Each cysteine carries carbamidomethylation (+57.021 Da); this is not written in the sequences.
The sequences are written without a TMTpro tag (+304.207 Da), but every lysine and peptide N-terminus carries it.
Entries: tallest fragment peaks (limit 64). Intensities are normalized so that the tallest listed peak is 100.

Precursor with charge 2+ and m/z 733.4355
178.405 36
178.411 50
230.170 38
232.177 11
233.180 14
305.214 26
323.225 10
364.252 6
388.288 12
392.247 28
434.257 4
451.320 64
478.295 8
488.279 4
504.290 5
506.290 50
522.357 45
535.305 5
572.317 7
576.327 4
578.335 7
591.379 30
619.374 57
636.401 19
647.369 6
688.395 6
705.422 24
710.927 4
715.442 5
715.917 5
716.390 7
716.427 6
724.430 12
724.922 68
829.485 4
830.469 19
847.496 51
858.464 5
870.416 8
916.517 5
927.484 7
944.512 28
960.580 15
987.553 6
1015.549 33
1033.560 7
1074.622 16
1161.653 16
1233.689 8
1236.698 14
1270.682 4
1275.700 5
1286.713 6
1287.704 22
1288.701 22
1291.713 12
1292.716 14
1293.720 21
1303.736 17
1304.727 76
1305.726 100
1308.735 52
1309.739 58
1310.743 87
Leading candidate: SNLNPNAK (prob. 99%)
Molecular formula: C51[13C]14H110N14[15N]4O19; Monoisotopic mass: 1464.8546 Da; Error: +1.3 ppm; Share of listed intensity explained: 43%; Bonds covered: 6 of 7; Source protein: Polyadenylate-binding protein-interacting protein 2 (PAIP2, Q9BPZ3); Protein positions: 109-116; Protein's organism: Homo sapiens; Measured neutral mass: 1464.856 Da
Fragment ions: precursor-NH3(2+) at 724.922; y1 at 451.320; b3 at 619.374; y5 at 847.496; b2 at 506.290; y2 at 522.357; b7 at 1015.549; a3 at 591.379; b6 at 944.512; b1 at 392.247; intact tag at 305.214; b5 at 830.469; y3 at 636.401; y7 at 1074.622; y6 at 960.580; precursor-H2O(2+) at 724.430; a2 at 478.295; b4-NH3 at 716.390; b6-NH3 at 927.484; a1 at 364.252; a7 at 987.553; y4-NH3 at 716.427; a6 at 916.517; y4-H2O at 715.442; b2-H2O at 488.279

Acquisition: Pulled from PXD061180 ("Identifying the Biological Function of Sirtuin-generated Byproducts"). Sample from Homo sapiens. The sample: strain: HCT116; material: cell lysate; extract: soluble fraction after 48-58 °C heat gradient; multiplexed treatments: water control, O-acetyl-ADP-ribose, ADP-ribose, nicotinamide, NAD, AMP (1 mM each). Proteins were proteolysed with trypsin. The measurements used Orbitrap Fusion Lumos as the mass spectrometer and HCD for fragmentation.